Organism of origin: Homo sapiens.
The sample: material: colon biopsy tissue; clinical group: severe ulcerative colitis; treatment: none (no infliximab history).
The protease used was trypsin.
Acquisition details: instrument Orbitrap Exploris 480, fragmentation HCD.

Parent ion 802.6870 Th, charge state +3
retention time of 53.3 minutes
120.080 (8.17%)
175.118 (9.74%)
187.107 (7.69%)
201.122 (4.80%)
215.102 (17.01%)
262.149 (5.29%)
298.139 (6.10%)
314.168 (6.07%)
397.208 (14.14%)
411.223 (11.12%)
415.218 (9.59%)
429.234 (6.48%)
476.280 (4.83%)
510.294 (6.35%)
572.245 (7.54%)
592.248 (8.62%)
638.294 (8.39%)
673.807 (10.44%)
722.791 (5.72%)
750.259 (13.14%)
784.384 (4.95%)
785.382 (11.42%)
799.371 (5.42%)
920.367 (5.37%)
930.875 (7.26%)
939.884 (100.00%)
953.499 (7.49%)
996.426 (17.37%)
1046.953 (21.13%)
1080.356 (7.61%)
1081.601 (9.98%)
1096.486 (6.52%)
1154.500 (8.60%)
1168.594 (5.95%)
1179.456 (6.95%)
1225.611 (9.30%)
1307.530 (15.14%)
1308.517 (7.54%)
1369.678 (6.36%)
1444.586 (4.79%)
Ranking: {"VDVTLPSSYHGAVC(+57.02)GLC(+57.02)GNM(+15.99)D(-18.01)R": "about even"}
Precursor neutral mass: 2405.039 Da
Explained peaks: 175.118 (y1), 187.107 (a2), 201.122 (internal VT), 215.102 (b2), 314.168 (b3), 397.208 (b4-H2O), 415.218 (b4), 429.234 (internal DVTL), 510.294 (b5-H2O), 572.245 (internal PSSYH), 722.791 (y13++), 750.259 (y6), 920.367 (y8), 930.875 (y17-H2O++), 939.884 (y17++), 996.426 (y18++), 1046.953 (y19++), 1096.486 (y20++), 1179.456 (y10), 1307.530 (y12), 1444.586 (y13)